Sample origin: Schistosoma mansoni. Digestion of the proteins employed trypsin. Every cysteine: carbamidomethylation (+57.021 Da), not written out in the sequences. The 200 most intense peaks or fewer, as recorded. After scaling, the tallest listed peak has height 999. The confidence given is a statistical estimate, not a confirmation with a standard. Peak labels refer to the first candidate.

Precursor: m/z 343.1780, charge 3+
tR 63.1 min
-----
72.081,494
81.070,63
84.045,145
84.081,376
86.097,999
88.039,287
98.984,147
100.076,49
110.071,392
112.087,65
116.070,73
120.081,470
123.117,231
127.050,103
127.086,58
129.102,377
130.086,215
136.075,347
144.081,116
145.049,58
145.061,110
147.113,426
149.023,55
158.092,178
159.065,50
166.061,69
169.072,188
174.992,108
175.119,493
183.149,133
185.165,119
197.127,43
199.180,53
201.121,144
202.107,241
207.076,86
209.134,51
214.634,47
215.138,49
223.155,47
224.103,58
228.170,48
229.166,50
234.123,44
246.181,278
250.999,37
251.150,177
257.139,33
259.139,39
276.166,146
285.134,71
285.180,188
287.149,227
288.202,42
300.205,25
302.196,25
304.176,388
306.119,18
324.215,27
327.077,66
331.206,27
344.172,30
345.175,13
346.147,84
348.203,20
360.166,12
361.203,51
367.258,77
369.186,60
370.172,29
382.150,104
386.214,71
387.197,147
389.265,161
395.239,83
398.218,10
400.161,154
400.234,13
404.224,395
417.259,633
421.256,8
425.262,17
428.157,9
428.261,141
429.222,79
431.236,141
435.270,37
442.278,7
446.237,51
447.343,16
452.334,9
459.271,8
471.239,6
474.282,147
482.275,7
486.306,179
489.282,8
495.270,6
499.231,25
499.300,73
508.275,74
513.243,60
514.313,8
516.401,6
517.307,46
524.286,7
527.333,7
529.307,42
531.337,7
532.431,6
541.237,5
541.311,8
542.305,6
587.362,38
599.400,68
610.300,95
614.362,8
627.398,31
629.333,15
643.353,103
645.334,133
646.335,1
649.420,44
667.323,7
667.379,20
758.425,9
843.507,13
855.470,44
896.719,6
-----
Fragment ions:
147.113  y1 +K
246.181  y2 +V
361.203  y3 +D
508.275  y4 +F
645.334  y5 +H
758.425  y6 +L
855.470  y7 +P
667.323  b6
129.102  y1-H2O
130.086  y1-NH3
228.170  y2-H2O
88.039  a1
145.061  a2
348.203  internal PLH
398.218  internal LHF
400.161  internal HFD
495.270  internal PLHF
499.231  internal HFDV
513.243  internal LHFD
610.300  internal PLHFD
72.081  Imm-V
84.081  Imm-K-NH3
86.097  Imm-L/I
110.071  Imm-H
120.081  Imm-F
646.335  y5+i
Candidates:
1. DGPLHFDVK - 0.99
PTMs: none
Molecular formula: C47H70N12O14
From protein: Putative merlin/moesin/ezrin/radixin (G4VND1)
Residues: 73-81
Stretches of unproven order: D1-G2